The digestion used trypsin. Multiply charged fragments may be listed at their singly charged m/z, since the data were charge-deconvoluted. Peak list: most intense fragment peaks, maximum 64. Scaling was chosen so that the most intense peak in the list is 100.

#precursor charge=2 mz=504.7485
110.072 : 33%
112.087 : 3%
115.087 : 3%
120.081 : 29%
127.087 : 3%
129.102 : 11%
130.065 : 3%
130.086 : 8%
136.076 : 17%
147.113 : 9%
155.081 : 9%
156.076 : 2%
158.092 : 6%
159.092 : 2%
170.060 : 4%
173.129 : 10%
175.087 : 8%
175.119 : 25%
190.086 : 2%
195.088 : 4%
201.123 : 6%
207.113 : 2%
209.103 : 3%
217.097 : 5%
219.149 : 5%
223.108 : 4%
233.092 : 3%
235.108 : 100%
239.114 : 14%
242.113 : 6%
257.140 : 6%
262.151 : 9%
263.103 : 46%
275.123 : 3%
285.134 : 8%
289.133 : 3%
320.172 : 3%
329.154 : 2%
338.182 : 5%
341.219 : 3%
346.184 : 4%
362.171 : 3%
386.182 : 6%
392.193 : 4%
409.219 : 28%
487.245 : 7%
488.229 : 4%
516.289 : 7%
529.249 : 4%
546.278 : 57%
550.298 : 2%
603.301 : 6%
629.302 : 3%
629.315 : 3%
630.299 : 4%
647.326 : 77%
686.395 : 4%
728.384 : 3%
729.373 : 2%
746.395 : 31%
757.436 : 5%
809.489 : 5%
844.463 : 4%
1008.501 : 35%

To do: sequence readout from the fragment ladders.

Taking the precursor at m/z 504.7485 with its charge of 2+, we get a neutral mass of 1007.482 Da.

With water plus a proton (19.018) as the starting point, the y ladder from the C-terminus reads:
y1 175.119: +156.101 = R
y2 262.151: +87.032 = S
y3 409.219: +147.068 = F
y4 546.278: +137.059 = H
y5 647.326: +101.048 = T
y6 746.395: +99.069 = V
Final y -> MH+: 262.09 = possibly D + F, or M + M (order not shown)

b ions: N-terminus first, starting mass one proton (1.007):
b2 263.103: +262.096 = possibly D + F, or M + M (order not shown)
b3 362.171: +99.068 = V

Putting the steps together: {262.096}VTHFSR. This is not a full sequence.

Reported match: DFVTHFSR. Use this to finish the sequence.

The gap of 262.096 is DF, calculated 262.095.
Peptide mass: 1007.482 Da (calculated).

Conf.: secure
Peaks accounted for:
* 175.119 = y(1)+
* 262.151 = y(2)+
* 409.219 = y(3)+
* 546.278 = y(4)+
* 647.326 = y(5)+
* 746.395 = y(6)+
* 263.103 = b(2)+
* 362.171 = b(3)+
* 158.092 = y(1)-NH3+
* 392.193 = y(3)-NH3+
* 529.249 = y(4)-NH3+
* 629.315 = y(5)-H2O+
* 630.299 = y(5)-NH3+
* 728.384 = y(6)-H2O+
* 729.373 = y(6)-NH3+
* 235.108 = a(2)+
* 173.129 = internal VT-CO
* 201.123 = internal VT
* 239.114 = internal TH
* 257.140 = internal HF-CO
* 285.134 = internal HF
* 320.172 = internal VTH-H2O
* 338.182 = internal VTH
* 386.182 = internal THF
* 110.072 = H immonium
* 112.087 = R-NH3 immonium
* 120.081 = F immonium